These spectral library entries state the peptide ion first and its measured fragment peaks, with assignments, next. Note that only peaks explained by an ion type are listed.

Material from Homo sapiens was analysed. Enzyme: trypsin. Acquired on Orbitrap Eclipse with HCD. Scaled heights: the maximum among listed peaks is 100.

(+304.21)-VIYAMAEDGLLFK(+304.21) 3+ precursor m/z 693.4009
120.0807 22 Imm-F
136.0756 15 Imm-Y
173.0920 6 AE-CO internal
201.0868 17 AE internal
203.0849 8 AM internal
227.0659 8 ED-H2O internal
245.0768 5 ED internal
284.0876 6 EDG-H2O internal
302.0982 6 EDG internal
305.2144 21 cleaved tag
316.1139 11 AED internal
373.1347 7 AEDG internal
376.2872 9 a1
404.2827 39 b1
451.3198 74 y1
517.3668 46 b2
598.3881 71 y2
680.4292 40 b3
711.4719 27 y3
723.4712 5 a4
751.4662 100 b4
854.5123 5 a5
882.5065 33 b5
953.5424 9 b6
1254.6287 7 b9
Assignment confidence: 0.99

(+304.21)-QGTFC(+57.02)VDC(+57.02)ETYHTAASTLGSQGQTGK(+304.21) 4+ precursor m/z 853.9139
110.0706 10 Imm-H
120.0801 5 Imm-F
186.0863 9 QG internal
216.0967 7 SQ internal
273.1182 5 GSQ internal
305.2131 9 cleaved tag
360.2208 10 y4-H2O++
433.2713 18 b1
451.3184 26 y1
490.2930 6 b2
508.3395 100 y2
591.3401 18 b3
609.3869 81 y3
720.4201 5 y4-NH3
737.4454 8 y4
738.4080 21 b4
776.4557 7 y5-H2O
777.4434 7 y5-NH3
794.4666 28 y5
898.4380 15 b5
901.8908 14 b12++
902.3918 18 b12++ M+1
943.4093 9 b13-H2O++
943.9102 13 b13-H2O++ M+1
952.4145 18 b13++
952.9161 24 b13++ M+1
978.9278 13 b14-H2O++
979.4290 20 b14-H2O++ M+1
987.9327 12 b14++
988.4337 22 b14++ M+1
997.5070 13 b6
1014.9465 8 b15-NH3++
1023.4509 23 b15++
1023.9531 35 b15++ M+1
1057.9622 12 b16-H2O++
1058.4639 23 b16-H2O++ M+1
1066.9697 6 b16++
1067.4683 9 b16++ M+1
1108.4858 12 b17-H2O++
1108.9869 30 b17-NH3++
1112.5323 18 b7
1165.5281 7 b18-NH3++
1502.6542 5 b10
1665.7156 6 b11
Assignment confidence: 0.99

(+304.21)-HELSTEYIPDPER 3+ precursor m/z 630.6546
136.0751 8 Imm-Y
175.1181 16 y1
185.0913 2 PD-CO internal
213.0861 4 PD internal
221.6393 13 b1++
227.1016 3 PE internal
231.0966 3 TE internal
286.1605 34 b2++
293.1122 2 EY internal
305.2134 3 cleaved tag
307.1495 6 y5++
342.7022 27 b3++
377.2128 18 b4-H2O++
383.2022 3 y3-H2O
384.1862 8 y3-NH3
386.2182 14 b4++
394.1597 2 TEY internal
401.2127 100 y3
414.2767 5 a1
427.7366 20 b5-H2O++
436.7419 5 b5++
442.2716 22 b1
492.2578 19 b6-H2O++
499.2128 2 y4-NH3
501.2631 19 b6++
516.2393 4 y4
543.3189 2 a2
571.3138 24 b2
582.7942 3 b7++
596.2651 4 y5-NH3
613.2916 37 y5
656.4025 2 a3
684.3969 14 b3
726.3749 8 y6
753.4180 3 b4-H2O
771.4288 4 b4
854.4655 2 b5-H2O
889.4370 11 y7
983.5074 3 b6-H2O
1001.5173 9 b6
1018.4792 5 y8
1119.5262 5 y9
1136.5870 2 a7
1164.5800 4 b7
1206.5575 7 y10
Assignment confidence: 0.99

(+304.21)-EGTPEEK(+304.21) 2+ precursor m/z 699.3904
305.2130 23 cleaved tag
406.2601 8 a1
434.2546 44 b1
451.3175 49 y1
491.2757 18 b2
564.3279 26 a3
574.3126 11 b3-H2O
580.3593 18 y2
592.3229 67 b3
690.3834 17 prec-H2O++
709.4011 8 y3
806.4531 100 y4
818.4161 16 b5
907.4998 10 y5
919.4635 4 a6
946.5099 4 y6-H2O
947.4566 24 b6
964.5203 28 y6
Assignment confidence: 0.99